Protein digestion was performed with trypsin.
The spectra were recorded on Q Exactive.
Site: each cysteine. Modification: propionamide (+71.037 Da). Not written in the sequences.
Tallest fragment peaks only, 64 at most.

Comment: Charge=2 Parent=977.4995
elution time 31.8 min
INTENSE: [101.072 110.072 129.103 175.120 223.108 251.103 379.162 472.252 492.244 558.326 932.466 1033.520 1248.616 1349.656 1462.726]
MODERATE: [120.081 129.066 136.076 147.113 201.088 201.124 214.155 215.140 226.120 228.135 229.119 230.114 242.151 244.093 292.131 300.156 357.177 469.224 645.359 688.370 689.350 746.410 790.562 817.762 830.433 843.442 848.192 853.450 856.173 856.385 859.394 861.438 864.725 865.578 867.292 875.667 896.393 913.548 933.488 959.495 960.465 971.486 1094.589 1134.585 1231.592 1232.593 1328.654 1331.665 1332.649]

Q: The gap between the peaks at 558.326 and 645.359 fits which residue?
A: The separation is 87.033, consistent with serine (S) at residue mass 87.032.

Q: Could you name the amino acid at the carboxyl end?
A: K (lysine).

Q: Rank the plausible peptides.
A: SYQILTNTTADTSPNSLK
ID confidence: good

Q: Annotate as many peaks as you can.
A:
- imm. Q, 101.072
- y1-H2O, 129.103
- imm. Y, 136.076
- y1, 147.113
- SL internal, 201.124
- QI-CO internal, 214.155
- LT internal, 215.140
- a2, 223.108
- QI internal, 242.151
- b2, 251.103
- YQ internal, 292.131
- b3, 379.162
- b4, 492.244
- y5, 558.326
- y6, 645.359
- b6-H2O, 688.370
- b6-NH3, 689.350
- y7, 746.410
- y16-H2O(2+), 843.442
- y8, 861.438
- y9, 932.466
- y10, 1033.520
- y11, 1134.585
- y12-NH3, 1231.592
- y12-NH3+i, 1232.593
- y12, 1248.616
- y13-H2O, 1331.665
- y13-NH3, 1332.649
- y13, 1349.656
- y14, 1462.726

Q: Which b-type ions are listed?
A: b2, b3 and b4.

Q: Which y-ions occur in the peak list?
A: y1, y5, y6, y7, y8, y9, y10, y11, y12, y13 and y14.

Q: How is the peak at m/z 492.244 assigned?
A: The peak at m/z 492.244 comes from b4, that is, the first 4 residues (SYQI), charge 1+.

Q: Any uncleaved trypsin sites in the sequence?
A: No missed sites.